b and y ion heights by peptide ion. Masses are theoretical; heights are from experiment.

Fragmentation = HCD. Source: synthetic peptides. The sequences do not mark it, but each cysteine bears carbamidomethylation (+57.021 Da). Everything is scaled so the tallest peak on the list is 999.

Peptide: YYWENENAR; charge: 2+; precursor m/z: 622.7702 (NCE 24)
175.1190 : 24 [y1+]
246.1561 : 21 [y2+]
327.1339 : 272 [b2+]
360.1990 : 45 [y3+]
459.7068 : 265 [y7++]
489.2416 : 51 [y4+]
513.2133 : 56 [b3+]
541.2385 : 90 [y8++]
603.2845 : 250 [y5+]
642.2559 : 30 [b4+]
732.3271 : 376 [y6+]
756.2988 : 6 [b5+]
885.3414 : 3 [b6+]
918.4064 : 999 [y7+]
1070.4214 : 2 [b8+]
1081.4697 : 77 [y8+]

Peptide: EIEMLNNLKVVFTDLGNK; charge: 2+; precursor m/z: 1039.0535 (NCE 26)
147.1128 : 82 [y1+]
243.1339 : 89 [b2+]
261.1557 : 87 [y2+]
318.1772 : 444 [y3+]
372.1765 : 271 [b3+]
431.2613 : 999 [y4+]
503.2170 : 295 [b4+]
546.2882 : 243 [y5+]
616.3011 : 251 [b5+]
647.3359 : 315 [y6+]
730.3440 : 71 [b6+]
731.4066 : 79 [y13++]
787.9487 : 181 [y14++]
794.4043 : 714 [y7+]
823.9266 : 61 [b14++]
844.3869 : 68 [b7+]
853.4689 : 512 [y15++]
893.4727 : 607 [y8+]
917.9902 : 444 [y16++]
957.4710 : 322 [b8+]
974.5322 : 189 [y17++]
992.5411 : 591 [y9+]
1120.6361 : 465 [y10+]
1184.6344 : 485 [b10+]
1233.7201 : 95 [y11+]
1283.7028 : 407 [b11+]
1347.7631 : 88 [y12+]
1430.7712 : 78 [b12+]
1461.8060 : 312 [y13+]
1574.8900 : 75 [y14+]
1646.8458 : 221 [b14+]

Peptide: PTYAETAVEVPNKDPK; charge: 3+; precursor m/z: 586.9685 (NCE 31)
147.1128 : 78 [y1+]
199.1077 : 145 [b2+]
244.1656 : 999 [y2+]
349.6952 : 30 [y6++]
359.1925 : 7 [y3+]
362.1711 : 52 [b3+]
399.2294 : 12 [y7++]
433.2082 : 58 [b4+]
487.2875 : 7 [y4+]
513.2849 : 5 [y9++]
562.2507 : 75 [b5+]
599.3273 : 19 [y11++]
663.2985 : 42 [b6+]
663.8486 : 24 [y12++]
698.3832 : 258 [y6+]
699.3672 : 117 [y13++]
734.3356 : 122 [b7+]
758.3699 : 262 [b14++]
780.8989 : 109 [y14++]
797.4516 : 47 [y7+]
831.4227 : 65 [y15++]
833.4039 : 67 [b8+]
926.4942 : 75 [y8+]
962.4465 : 90 [b9+]
1025.5626 : 32 [y9+]
1061.5150 : 33 [b10+]
1096.5997 : 16 [y10+]
1158.5677 : 6 [b11+]
1197.6473 : 15 [y11+]

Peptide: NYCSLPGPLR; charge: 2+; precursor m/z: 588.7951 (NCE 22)
175.1190 : 14 [y1+]
278.1135 : 201 [b2+]
438.1442 : 163 [b3+]
442.2773 : 44 [y4+]
450.2420 : 83 [y8++]
525.1762 : 78 [b4+]
531.7737 : 97 [y9++]
539.3300 : 999 [y5+]
638.2603 : 107 [b5+]
652.4141 : 113 [y6+]
739.4461 : 299 [y7+]
899.4767 : 554 [y8+]
1002.4713 : 14 [b9+]

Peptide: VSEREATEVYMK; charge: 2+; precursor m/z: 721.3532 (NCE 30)
147.1128 : 539 [y1+]
278.1533 : 722 [y2+]
441.2166 : 425 [y3+]
451.7143 : 243 [b8++]
472.2514 : 18 [b4+]
501.2485 : 152 [b9++]
540.2850 : 215 [y4+]
563.7817 : 61 [y9++]
582.7802 : 51 [b10++]
601.2940 : 30 [b5+]
669.3276 : 29 [y5+]
672.3311 : 31 [b6+]
770.3753 : 32 [y6+]
773.3788 : 59 [b7+]
902.4214 : 792 [b8+]
1001.4898 : 999 [b9+]
1164.5531 : 928 [b10+]
1295.5936 : 426 [b11+]

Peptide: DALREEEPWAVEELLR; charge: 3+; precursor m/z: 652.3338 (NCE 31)
175.1190 : 129 [y1+]
187.0713 : 74 [b2+]
288.2030 : 82 [y2+]
300.1554 : 25 [b3+]
357.6745 : 7 [b6++]
379.7240 : 28 [y6++]
401.2871 : 151 [y3+]
422.1958 : 38 [b7++]
456.2565 : 36 [b4+]
470.7222 : 190 [b8++]
530.3297 : 347 [y4+]
556.8086 : 136 [y9++]
563.7618 : 99 [b9++]
585.2991 : 48 [b5+]
599.2804 : 249 [b10++]
659.3723 : 849 [y5+]
714.3417 : 190 [b6+]
758.4407 : 812 [y6+]
828.4230 : 9 [y13++]
829.4778 : 897 [y7+]
843.3843 : 999 [b7+]
884.9650 : 22 [y14++]
940.4371 : 197 [b8+]
1015.5571 : 169 [y8+]
1112.6099 : 65 [y9+]
1126.5164 : 136 [b9+]
1197.5535 : 221 [b10+]
1296.6219 : 10 [b11+]